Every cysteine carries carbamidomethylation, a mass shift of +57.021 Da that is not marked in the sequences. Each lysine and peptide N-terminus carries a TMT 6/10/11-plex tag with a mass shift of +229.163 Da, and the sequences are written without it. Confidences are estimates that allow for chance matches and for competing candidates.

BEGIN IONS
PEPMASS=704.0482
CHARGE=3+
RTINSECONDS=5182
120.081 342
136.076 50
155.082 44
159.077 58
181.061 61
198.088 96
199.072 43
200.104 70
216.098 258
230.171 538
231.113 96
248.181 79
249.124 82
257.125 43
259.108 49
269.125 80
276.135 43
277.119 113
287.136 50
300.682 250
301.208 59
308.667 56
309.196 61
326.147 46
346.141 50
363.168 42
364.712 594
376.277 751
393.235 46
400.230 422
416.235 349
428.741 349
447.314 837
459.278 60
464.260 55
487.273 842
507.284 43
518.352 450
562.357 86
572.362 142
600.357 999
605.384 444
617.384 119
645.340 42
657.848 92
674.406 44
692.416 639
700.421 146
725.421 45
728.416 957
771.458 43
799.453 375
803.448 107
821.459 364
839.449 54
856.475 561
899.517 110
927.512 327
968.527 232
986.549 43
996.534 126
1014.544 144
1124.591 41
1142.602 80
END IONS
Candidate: ADALQAGASQFESSAAK (confidence 99%)
PTMs: only the fixed ones; Elemental formula: C85[13C]8H150N22[15N]2O31; Calculated monoisotopic mass: 2109.1108 Da; Bond coverage: 16 of 16; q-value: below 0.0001; Measured neutral mass: 2109.123 Da; Residues the ladder does not order: none
Ion assignments:
b4	600.357
b5	728.416
b3	487.273
y2	447.314
y1	376.277
y5	692.416
b7	856.475
intact tag	230.171
y3	518.352
y4	605.384
b6	799.453
y6	821.459
b2	416.235
immonium F	120.081
b8	927.512
int. SQ	216.098
y7	968.527
a5	700.421
b9	1014.544
a4	572.362
b9-18	996.534
int. FE	277.119
a8	899.517
y6-18	803.448
int. SQ-18	198.088
int. FE-28	249.124
int. ASQ-18	269.125
b10	1142.602
int. QA	200.104
a3	459.278
b1	301.208
int. AS	159.077
b7-17	839.449
int. ASQ	287.136
int. FE-18	259.108
y5-18	674.406
int. QF	276.135
int. QAG	257.125
a9	986.549
a6	771.458
int. SQF	363.168
b10-18	1124.591

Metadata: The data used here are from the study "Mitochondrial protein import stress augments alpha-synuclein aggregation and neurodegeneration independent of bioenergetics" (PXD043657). The sample originates from Mus musculus. Sample conditions: material: spinal cord, Triton X-100 insoluble fraction; extract: 0.5% Triton X-100 insoluble fraction. Protease: trypsin. Data were collected on Orbitrap Fusion Lumos.